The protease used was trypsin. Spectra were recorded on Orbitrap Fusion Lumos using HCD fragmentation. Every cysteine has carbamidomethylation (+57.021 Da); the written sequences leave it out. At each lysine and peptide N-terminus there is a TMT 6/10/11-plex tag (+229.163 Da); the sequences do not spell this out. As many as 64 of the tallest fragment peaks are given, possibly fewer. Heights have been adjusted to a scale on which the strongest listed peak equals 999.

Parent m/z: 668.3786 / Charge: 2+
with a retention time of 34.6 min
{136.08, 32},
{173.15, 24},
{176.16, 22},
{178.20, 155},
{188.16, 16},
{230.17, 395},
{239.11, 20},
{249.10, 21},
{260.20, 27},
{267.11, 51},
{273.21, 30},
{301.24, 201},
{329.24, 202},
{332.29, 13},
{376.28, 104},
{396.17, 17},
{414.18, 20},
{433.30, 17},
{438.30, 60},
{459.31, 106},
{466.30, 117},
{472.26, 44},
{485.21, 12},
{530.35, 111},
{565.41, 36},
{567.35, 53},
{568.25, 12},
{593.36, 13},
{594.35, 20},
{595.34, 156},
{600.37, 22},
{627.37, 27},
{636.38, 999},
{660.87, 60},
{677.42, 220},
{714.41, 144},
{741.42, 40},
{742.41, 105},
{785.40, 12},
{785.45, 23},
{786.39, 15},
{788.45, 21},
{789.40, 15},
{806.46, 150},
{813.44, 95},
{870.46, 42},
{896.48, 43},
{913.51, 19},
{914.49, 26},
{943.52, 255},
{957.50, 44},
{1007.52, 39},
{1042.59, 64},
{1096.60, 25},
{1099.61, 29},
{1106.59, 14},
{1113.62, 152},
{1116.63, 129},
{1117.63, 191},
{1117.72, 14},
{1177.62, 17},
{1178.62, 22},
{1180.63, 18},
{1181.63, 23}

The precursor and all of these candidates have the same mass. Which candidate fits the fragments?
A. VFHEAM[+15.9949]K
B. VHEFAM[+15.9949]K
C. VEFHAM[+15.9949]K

The answer is B. The b and y ions that match come to 6 for A, 10 for B and 6 for C.

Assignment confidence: 0.99
Peak identities: 636.38 prec-CH4SO^2, 230.17 intact tag, 943.52 y6-CH4SO, 677.42 y4-CH4SO, 329.24 b1, 301.24 a1, 595.34 b3, 806.46 y5-CH4SO, 714.41 a4, 466.30 b2, 530.35 y3-CH4SO, 459.31 y2-CH4SO, 742.41 b4, 376.28 y1, 813.44 b5, 438.30 a2, 567.35 a3, 896.48 b6-CH4SO, 870.46 y5, 741.42 y4, 1007.52 y6, 785.45 a5, 414.18 internal HEF, 594.35 y3, 396.17 internal HEF-H2O, 485.21 internal HEFA